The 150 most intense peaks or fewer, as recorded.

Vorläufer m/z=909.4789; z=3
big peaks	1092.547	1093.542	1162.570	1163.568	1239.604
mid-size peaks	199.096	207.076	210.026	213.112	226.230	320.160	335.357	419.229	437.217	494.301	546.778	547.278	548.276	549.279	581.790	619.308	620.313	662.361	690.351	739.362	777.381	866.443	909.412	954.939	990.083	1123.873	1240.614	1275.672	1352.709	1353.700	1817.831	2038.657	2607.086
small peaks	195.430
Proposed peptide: [Carbamyl]-YIVEAASKGAELVLFPEGFIGGYPR
Est. probability: 90%
Other possibilities: n/a
Molecular formula: C128H192N30O36; Calculated monoisotopic mass: 2725.4116 Da; Error: +1.2 ppm; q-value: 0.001; Measured neutral mass: 2725.415 Da
Peak labels:
  1092.547 y10
  1093.542 y10 isotope
  1162.570 b11
  1239.604 y11
  1163.568 b11 isotope
  866.443 y8
  1240.614 y11 isotope
  546.778 y10^2
  549.279 y5
  1352.709 y12
  690.351 b6
  619.308 b5
  320.160 b2
  547.278 y10^2 isotope
  662.361 y6
  581.790 b11^2
  419.229 b3
  620.313 b5 isotope
  777.381 b7
  1275.672 b12
  207.076 b1

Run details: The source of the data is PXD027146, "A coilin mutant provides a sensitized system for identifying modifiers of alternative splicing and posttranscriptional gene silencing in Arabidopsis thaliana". Sample from Arabidopsis thaliana. Conditions of this sample: strain: Col-0; material: seedlings; time: 2 weeks old. The digest was prepared with trypsin. Tandem mass spectra were obtained on Q Exactive by means of HCD fragmentation.